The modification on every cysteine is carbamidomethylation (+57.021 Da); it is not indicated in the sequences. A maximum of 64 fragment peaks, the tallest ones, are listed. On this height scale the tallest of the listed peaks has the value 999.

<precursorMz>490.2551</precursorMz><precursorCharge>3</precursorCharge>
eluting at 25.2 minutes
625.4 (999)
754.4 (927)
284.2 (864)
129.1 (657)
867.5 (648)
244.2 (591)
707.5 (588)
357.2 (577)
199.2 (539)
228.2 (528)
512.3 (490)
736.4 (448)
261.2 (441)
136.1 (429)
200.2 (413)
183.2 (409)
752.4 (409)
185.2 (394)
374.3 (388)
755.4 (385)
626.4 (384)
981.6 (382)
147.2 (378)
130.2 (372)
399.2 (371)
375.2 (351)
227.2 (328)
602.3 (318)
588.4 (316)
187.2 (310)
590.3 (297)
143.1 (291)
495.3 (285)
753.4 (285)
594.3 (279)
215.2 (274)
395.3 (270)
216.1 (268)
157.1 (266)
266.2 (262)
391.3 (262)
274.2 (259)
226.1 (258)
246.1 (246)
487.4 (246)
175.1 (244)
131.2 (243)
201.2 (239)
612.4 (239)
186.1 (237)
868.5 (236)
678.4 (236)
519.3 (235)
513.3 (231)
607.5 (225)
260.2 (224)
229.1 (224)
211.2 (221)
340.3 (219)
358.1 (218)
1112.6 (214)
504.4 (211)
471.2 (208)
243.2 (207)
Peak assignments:
129.1	y1-H2O
147.2	y1
211.2	b2-NH3
228.2	b2
266.2	y2-H2O
284.2	y2
340.3	b3-NH3
357.2	b3
399.2	y3
471.2	b4-NH3
495.3	y4-NH3
512.3	y4
602.3	b5
607.5	y5-H2O
612.4	y10-H2O²⁺
625.4	y5
626.4	y5 13C
678.4	y11²⁺
754.4	y6
755.4	y6 13C
867.5	y7
868.5	y7 13C
981.6	y8
1112.6	y9
Candidate sequences:
* LNEMNIELIDHK [99%]
PTMs: none
Share of listed intensity explained: 45%
Cleavages seen: 11 of 11
Taxon: Nitrosopumilus maritimus
Neutral mass: 1467.743 Da

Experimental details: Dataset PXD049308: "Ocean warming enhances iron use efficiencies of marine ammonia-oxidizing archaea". Sample from Nitrosopumilus maritimus SCM1. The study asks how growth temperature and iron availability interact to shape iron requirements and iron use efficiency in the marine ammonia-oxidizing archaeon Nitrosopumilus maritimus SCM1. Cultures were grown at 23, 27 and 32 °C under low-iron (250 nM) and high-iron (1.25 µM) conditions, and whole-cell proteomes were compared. The sample: strain: SCM1; material: whole cells; medium: trace metal clean medium with 1 mM ammonia. The sample was digested using trypsin. The instrument used was Orbitrap Fusion. Expect fragment mass errors of up to 0.5 m/z.